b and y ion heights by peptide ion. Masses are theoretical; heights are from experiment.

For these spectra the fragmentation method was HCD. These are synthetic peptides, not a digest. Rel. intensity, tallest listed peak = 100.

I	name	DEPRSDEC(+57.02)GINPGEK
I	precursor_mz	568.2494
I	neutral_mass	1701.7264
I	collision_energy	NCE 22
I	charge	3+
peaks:
245.077:25 b2
357.693:1 y7++
415.170:3 b7++
430.230:8 y4
437.708:8 y8++
495.185:7 b8++
523.696:4 b9++
544.273:16 y5
559.743:1 y10++
580.238:4 b10++
585.263:3 b5
637.259:2 b11++
657.357:5 y6
681.309:2 y12++
700.290:2 b6
714.378:20 y7
729.836:100 y13++
829.332:7 b7
874.409:5 y8
989.363:2 b8
1046.384:6 b9
END

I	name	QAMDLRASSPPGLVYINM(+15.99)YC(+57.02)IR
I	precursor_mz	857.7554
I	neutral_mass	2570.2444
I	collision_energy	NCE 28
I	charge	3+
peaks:
175.119:26 y1
288.203:11 y2
436.691:11 y6++
448.234:16 y3
574.765:16 y8++
606.296:32 b12++
611.297:26 y4
662.838:47 b13++
712.372:32 b14++
715.356:11 b6
793.903:21 b15++
806.405:26 y13++
872.375:100 y6
960.457:42 b9
985.459:63 y7
1148.523:74 y8
1186.582:26 y20++
1211.584:26 b12
1247.591:26 y9
1324.668:26 b13
1423.736:32 b14
END

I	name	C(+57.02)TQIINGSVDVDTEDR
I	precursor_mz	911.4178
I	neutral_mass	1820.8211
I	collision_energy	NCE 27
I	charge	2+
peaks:
175.119:5 y1
262.086:13 b2
290.146:4 y2
390.144:57 b3
419.188:4 y3
503.228:52 b4
520.236:9 y4
616.312:15 b5
635.263:12 y5
734.332:8 y6
849.358:22 y7
948.427:15 y8
1035.459:16 y9
1092.480:40 y10
1206.523:100 y11
1302.599:8 b12
1319.607:72 y12
1432.691:22 y13
1560.750:4 y14
END

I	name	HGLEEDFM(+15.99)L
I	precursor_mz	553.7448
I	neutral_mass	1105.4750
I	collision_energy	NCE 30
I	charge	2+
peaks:
132.102:26 y1
195.088:9 b2
279.137:28 y2
308.172:5 b3
341.146:5 b6++
414.680:3 b7++
437.214:13 b4
488.197:4 b8++
566.257:10 b5
681.284:83 b6
828.352:100 b7
975.388:18 b8
END

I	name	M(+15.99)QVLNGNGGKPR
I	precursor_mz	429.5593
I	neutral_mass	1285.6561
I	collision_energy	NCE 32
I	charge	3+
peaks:
175.119:19 y1
229.148:3 y4++
257.658:18 y5++
272.172:100 y2
276.101:30 b2
314.680:9 y6++
343.191:23 y7++
375.170:33 b3
400.212:52 y8++
400.267:6 y3
456.754:56 y9++
457.288:19 y4
488.254:5 b4
506.288:21 y10++
514.310:67 y5
628.353:20 y6
659.318:5 b6
685.374:37 y7
799.417:48 y8
912.501:10 y9
END

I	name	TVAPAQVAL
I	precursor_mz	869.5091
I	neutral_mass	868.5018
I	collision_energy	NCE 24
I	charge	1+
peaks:
272.160:2 b3
369.213:2 b4
430.266:5 y4
440.250:3 b5
568.309:21 b6
598.356:100 y6
667.377:63 b7
669.393:43 y7
738.414:24 b8
END

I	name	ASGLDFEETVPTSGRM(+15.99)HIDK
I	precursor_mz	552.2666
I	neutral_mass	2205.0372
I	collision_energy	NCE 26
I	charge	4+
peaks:
147.113:1 y1
159.076:3 b2
262.140:2 y2
329.182:2 b4
386.529:16 y10+++
444.209:4 b5
480.240:1 y8++
530.764:3 y9++
579.290:100 y10++
591.277:4 b6
628.824:6 y11++
679.348:12 y12++
720.320:3 b7
743.870:11 y13++
808.391:3 y14++
849.362:3 b8
939.439:2 y16++
950.410:6 b9
END

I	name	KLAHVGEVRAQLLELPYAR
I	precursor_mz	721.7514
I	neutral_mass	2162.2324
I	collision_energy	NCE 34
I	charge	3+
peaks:
175.119:46 y1
242.186:4 b2
246.156:5 y2
310.182:2 y5++
313.223:7 b3
450.282:10 b4
506.272:17 y4
549.351:7 b5
595.344:3 b11++
619.356:21 y5
665.385:4 y11++
714.920:45 y12++
748.399:11 y6
772.949:5 b14++
779.441:5 y13++
807.952:100 y14++
829.491:6 b15++
857.486:92 y15++
861.483:9 y7
926.015:46 y16++
961.534:56 y17++
974.567:4 y8
1018.076:25 y18++
1173.663:7 y10
END

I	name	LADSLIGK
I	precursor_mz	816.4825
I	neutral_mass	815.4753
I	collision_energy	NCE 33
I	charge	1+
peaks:
147.113:17 y1
185.128:17 b2
204.134:50 y2
300.155:33 b3
317.218:100 y3
387.187:82 b4
430.302:20 y4
500.271:94 b5
517.334:24 y5
613.356:13 b6
632.361:17 y6
703.398:7 y7
END